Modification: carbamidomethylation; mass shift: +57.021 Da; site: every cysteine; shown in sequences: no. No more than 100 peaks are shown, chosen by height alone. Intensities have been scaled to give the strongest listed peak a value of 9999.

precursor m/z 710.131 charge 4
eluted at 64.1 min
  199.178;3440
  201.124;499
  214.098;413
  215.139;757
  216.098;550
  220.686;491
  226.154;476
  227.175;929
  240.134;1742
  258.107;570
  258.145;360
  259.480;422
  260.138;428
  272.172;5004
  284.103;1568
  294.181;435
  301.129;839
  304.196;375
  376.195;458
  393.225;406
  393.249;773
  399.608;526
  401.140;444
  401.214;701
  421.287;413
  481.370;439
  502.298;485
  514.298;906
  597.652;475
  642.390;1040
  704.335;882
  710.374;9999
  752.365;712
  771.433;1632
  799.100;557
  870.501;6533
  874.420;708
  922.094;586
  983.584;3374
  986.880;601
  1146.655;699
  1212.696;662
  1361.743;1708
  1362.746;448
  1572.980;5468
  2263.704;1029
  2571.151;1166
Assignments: b_2+ 215.139, int TN 216.098, int PK 226.154, int EK-H2O 240.134, int EK 258.145, y_2+ 272.172, int WN 301.129, b_3+ 401.214, y_4+ 514.298, y_5+ 642.390, y_6+ 771.433, y_7+ 870.501, y_8+ 983.584, y_9+ 1146.655, y_11+ 1361.743, y_11+ isotope 1362.746
Likeliest peptide: LTWNPPKNNGGSPITNYIVEKLEPR
Confidence in the match: probable
Intensity explained: 42% | Bond coverage: 10 of 24 | Order not fixed by the main ion series: L1-T2, N4-I14, T15-N16, L22-E23, P24-R25

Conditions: Source organism: Schistosoma mansoni. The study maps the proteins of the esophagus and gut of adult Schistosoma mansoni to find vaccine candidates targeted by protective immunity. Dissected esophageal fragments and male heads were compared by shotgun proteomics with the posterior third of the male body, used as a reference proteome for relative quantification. The sample: material: esophageal fragment; time: adult, 45 days after mouse infection. The peptides come from proteins digested with trypsin.